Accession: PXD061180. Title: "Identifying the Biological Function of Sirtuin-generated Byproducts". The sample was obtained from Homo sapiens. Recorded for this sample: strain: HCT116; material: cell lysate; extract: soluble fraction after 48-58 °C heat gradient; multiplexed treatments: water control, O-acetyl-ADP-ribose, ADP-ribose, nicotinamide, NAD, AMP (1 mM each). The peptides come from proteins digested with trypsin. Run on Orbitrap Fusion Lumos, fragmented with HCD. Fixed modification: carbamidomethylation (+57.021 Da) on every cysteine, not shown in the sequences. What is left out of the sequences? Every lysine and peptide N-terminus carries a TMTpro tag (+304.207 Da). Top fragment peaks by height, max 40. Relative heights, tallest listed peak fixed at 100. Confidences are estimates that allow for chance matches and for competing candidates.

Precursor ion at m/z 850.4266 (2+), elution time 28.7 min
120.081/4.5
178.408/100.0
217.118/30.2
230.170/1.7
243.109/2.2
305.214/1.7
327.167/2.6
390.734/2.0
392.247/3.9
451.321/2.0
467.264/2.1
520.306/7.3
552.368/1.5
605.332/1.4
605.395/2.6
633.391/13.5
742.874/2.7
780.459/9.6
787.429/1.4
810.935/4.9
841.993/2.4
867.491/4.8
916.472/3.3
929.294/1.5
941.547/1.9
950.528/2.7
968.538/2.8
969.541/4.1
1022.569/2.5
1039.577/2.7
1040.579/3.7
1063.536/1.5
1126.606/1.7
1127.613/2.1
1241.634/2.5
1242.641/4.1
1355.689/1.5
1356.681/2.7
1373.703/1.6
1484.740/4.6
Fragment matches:
  217.118 y(2)
  392.247 b(1)
  520.306 b(2)
  633.391 b(3)
  780.459 b(4)
  867.491 b(5)
  968.538 b(6)
  1039.577 b(7)
  1126.606 b(8)
  1241.634 b(9)
  1355.689 b(10)
  327.167 y(3)-H2O
  950.528 b(6)-H2O
  605.395 a(3)
  120.081 imm(F)
  305.214 cleaved tag
  1127.613 b(8) M+1
Top candidate: SQIFSTASDNQPT
Assignment confidence: 99%
Precursor mass error: +0.1 ppm
Intensity explained: 38%
Bonds covered: 11 of 12
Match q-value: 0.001
Order taken from the database: P12-T13